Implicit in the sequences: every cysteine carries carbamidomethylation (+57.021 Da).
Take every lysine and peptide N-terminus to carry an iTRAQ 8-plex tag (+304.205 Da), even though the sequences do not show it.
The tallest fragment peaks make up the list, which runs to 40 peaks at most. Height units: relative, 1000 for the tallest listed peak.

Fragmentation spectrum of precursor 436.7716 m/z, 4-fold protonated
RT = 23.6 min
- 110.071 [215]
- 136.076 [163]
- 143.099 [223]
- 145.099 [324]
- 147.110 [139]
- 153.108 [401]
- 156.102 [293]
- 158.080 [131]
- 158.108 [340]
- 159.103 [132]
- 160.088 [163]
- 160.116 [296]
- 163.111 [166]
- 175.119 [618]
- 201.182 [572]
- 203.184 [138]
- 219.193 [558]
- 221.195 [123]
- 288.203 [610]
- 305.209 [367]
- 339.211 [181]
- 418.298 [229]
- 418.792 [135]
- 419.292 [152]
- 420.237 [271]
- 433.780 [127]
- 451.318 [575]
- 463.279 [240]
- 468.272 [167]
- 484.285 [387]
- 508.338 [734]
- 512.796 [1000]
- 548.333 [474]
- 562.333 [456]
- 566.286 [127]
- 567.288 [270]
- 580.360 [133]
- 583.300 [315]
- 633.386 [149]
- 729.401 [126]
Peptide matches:
1. DKDGVIGK | 99%
Modified residues: only the fixed ones | Elemental formula: C56[13C]21H134N19[15N]3O22 | Precursor mass error: -4.9 ppm | Bond coverage: 6 of 7 | Neutral mass: 1743.057 Da | Order not fixed by the main ion series: K2-D3
Fragment matches: whole tag at 305.21, b(1) at 420.24, y(1) at 451.32, b(3)²⁺ at 484.29, y(2) at 508.34, b(4)²⁺ at 512.80, b(5)²⁺ at 562.33

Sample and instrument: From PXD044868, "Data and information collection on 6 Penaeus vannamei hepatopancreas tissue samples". The sample was sourced from Penaeus vannamei. The sample: material: hepatopancreas; treatment: white spot syndrome virus infection; time: 12 h post infection. Protein digestion was performed with trypsin. Recorded on Q Exactive HF.